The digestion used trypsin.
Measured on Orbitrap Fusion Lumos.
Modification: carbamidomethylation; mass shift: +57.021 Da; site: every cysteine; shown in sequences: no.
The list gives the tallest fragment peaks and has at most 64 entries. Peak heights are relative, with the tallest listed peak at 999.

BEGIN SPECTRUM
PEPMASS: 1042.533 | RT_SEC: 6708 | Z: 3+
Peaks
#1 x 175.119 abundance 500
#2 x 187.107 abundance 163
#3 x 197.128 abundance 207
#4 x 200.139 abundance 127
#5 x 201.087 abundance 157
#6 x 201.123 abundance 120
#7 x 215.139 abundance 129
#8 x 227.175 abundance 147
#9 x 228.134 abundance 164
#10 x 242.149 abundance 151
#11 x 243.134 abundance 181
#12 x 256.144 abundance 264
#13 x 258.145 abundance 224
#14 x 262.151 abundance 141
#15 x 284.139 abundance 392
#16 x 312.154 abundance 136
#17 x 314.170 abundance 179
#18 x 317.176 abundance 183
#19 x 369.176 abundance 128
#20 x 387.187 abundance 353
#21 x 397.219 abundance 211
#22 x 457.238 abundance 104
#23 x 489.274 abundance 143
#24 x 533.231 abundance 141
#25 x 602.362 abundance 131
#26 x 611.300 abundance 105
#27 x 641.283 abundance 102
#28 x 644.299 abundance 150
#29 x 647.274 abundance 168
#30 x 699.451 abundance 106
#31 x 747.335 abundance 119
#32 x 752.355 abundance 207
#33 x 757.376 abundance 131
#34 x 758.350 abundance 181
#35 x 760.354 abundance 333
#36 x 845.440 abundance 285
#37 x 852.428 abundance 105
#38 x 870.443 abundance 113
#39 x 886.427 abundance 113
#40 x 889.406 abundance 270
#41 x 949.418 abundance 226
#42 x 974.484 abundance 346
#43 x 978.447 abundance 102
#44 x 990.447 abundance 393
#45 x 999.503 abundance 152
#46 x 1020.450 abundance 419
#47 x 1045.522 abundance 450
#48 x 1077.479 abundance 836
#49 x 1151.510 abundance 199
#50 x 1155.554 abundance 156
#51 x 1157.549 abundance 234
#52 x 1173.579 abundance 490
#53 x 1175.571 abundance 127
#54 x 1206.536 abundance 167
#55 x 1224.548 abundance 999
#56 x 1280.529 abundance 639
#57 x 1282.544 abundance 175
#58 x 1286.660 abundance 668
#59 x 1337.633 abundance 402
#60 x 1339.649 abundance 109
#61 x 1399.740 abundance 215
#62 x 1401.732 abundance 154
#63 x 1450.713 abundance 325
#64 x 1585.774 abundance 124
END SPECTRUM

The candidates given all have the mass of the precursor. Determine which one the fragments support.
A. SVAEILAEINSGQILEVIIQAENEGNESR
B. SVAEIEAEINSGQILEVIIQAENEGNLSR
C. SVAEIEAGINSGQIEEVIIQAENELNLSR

C = SVAEIEAGINSGQIEEVIIQAENELNLSR.

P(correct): 0.99
Annotation: y1 at 175.12, y2 at 262.15, y4 at 489.27, y5 at 602.36, y7 at 845.44, y8 at 974.48, y9 at 1045.52, y10 at 1173.58, y11 at 1286.66, y12 at 1399.74, b2 at 187.11, b3 at 258.15, b4 at 387.19, b8 at 757.38, b9 at 870.44, y10-H2O at 1155.55, b4-H2O at 369.18, b6-H2O at 611.30, int AGI at 242.15, int AEI at 314.17